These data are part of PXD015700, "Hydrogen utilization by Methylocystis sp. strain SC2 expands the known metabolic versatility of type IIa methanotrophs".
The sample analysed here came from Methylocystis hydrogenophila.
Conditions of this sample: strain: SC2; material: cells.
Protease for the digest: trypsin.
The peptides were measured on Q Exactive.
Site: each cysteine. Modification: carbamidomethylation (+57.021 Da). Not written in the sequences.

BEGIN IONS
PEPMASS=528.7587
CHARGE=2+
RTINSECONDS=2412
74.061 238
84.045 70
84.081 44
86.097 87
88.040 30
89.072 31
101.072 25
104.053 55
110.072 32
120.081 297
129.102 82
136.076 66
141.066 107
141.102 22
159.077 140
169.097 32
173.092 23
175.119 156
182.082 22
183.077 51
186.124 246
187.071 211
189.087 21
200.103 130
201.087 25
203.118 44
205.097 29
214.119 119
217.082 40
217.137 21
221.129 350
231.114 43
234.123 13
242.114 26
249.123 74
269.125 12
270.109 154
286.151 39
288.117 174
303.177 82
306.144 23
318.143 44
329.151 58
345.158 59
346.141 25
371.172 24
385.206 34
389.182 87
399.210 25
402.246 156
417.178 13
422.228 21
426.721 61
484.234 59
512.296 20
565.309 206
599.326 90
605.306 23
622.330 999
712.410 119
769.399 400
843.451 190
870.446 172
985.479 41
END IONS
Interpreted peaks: y1 (175.119), y2 (303.177), y3 (402.246), y4 (565.309), y5 (622.330), y6 (769.399), y6^2 (385.206), y7 (870.446), y8 (985.479), b2 (187.071), b3 (288.117), y2-NH3 (286.151), y5-NH3 (605.306), y7-H2O^2 (426.721), y8-H2O^2 (484.234), b3-H2O (270.109), b4-H2O (417.178), a2 (159.077), int(DT-CO) (189.087), int(FG) (205.097), int(DT) (217.082), int(TF-CO) (221.129), int(TF-H2O) (231.114), int(TF) (249.123), int(TFG) (306.144), immonium T (74.061), immonium Q-NH3 (84.045), immonium D (88.040), immonium Q (101.072), immonium F (120.081), immonium Y (136.076)
Assignment: ADTFGYVQR
Match confidence: high
Modified residues: none | Chemical formula: C47H69N13O15 | Monoisotopic mass: 1055.5036 Da | Error: -0.7 ppm | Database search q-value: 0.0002 | Order not shown by the fragments: none